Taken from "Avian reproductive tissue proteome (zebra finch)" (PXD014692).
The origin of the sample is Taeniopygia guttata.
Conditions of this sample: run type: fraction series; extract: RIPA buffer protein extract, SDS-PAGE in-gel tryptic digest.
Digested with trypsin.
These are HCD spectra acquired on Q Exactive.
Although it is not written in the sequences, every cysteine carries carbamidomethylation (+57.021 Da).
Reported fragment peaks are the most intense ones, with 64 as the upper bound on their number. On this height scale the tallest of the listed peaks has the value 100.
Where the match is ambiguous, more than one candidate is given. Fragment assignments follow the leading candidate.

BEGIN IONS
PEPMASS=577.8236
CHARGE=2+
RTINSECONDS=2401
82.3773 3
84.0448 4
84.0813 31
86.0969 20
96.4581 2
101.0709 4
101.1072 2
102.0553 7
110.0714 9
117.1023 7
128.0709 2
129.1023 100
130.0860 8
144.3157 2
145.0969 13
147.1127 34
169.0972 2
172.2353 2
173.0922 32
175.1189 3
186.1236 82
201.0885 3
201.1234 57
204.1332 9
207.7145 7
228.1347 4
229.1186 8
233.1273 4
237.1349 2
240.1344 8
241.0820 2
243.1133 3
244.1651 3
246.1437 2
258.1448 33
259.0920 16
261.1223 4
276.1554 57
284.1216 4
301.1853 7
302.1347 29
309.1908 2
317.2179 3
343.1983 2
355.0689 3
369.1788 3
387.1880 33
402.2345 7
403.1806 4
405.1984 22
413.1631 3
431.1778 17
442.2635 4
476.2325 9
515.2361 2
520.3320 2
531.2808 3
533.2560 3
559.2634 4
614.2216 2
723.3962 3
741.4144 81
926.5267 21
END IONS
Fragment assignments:
84.0448 → E-H2O immonium
84.0813 → K-NH3 immonium
86.0969 → L/I immonium
101.1072 → K immonium
102.0553 → E immonium
129.1023 → y1-H2O
130.0860 → y1-NH3
147.1127 → y1
201.1234 → a2
229.1186 → b2
244.1651 → y2
258.1448 → a3
301.1853 → y3
402.2345 → y4
531.2808 → y5
723.3962 → y7-H2O
741.4144 → y7
926.5267 → y9
Match: DIGKPLETGPK, probability 99%
Modified residues: none
Chemical formula: C51H87N13O17
Mass error: -1.4 ppm
Matched intensity: 50%
Cleavages seen: 7 of 10
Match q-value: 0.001
Observed mass: 1153.633 Da
Order not fixed by the main ion series: D1-I2, G3-K4, P5-L6